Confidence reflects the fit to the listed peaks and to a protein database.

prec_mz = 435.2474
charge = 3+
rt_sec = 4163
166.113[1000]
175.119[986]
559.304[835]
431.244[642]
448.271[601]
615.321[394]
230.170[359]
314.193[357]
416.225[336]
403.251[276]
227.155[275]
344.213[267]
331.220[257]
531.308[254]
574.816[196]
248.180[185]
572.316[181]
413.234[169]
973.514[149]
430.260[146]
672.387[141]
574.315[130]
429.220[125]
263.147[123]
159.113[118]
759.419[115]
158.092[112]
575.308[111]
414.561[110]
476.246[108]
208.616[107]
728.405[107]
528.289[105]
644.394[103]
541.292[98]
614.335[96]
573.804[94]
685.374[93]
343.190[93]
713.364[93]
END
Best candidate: (tmt)-GGSQLSVDRR, 0.99
Molecular formula: C50[13C]4H95N18[15N]O18
Precursor mass error: -0.3 ppm
Intensity explained: 69%
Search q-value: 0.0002
Order taken from the database: G1-G2, V7-D8
Marked peaks:
175.12  y1
331.22  y2
166.11  y2(2+)
344.21  b2
431.24  b3
559.30  b4
672.39  b5
759.42  b6
973.51  b8
158.09  y1-NH3
314.19  y2-NH3
429.22  y3-NH3
528.29  y4-NH3
614.34  y5-H2O
615.32  y5-NH3
728.41  y6-NH3
413.23  b3-H2O
541.29  b4-H2O
403.25  a3
531.31  a4
644.39  a5
230.17  intact tag

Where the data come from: The sample under study is from Homo sapiens. Conditions of this sample: material: lung tissue; clinical group: never-smoker lung adenocarcinoma without EGFR or ALK alteration; extract: tryptic peptides, high-pH reversed-phase fraction, global proteome; fraction: 4. The proteins underwent trypsin digestion. For these measurements the instrument was Q Exactive and fragmentation was done by HCD.